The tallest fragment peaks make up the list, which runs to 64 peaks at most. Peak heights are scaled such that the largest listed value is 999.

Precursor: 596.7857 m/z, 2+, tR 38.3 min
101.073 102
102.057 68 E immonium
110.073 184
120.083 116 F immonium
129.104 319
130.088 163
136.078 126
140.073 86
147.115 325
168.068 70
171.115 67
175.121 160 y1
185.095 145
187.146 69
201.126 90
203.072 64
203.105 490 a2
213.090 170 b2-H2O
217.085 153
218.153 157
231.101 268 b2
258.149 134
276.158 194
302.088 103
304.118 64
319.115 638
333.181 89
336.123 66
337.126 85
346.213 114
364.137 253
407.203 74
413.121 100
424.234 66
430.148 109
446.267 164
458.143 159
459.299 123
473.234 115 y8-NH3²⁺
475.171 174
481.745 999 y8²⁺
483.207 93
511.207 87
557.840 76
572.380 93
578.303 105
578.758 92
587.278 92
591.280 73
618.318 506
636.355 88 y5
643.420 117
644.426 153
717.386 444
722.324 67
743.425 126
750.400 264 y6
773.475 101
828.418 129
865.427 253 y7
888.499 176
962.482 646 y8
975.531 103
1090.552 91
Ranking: {"TEPDNSNFLR": "probable, 90%"}
Modified residues: none; Theoretical neutral mass: 1191.5520 Da; Precursor error: +4.0 ppm

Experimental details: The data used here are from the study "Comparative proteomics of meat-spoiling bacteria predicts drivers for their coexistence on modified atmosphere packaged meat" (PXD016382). Conditions of this sample: material: bacterial cells; medium: meat simulation medium; time: exponential growth phase. The proteins underwent trypsin digestion. The measurements used Q Exactive HF-X as the mass spectrometer and HCD for fragmentation.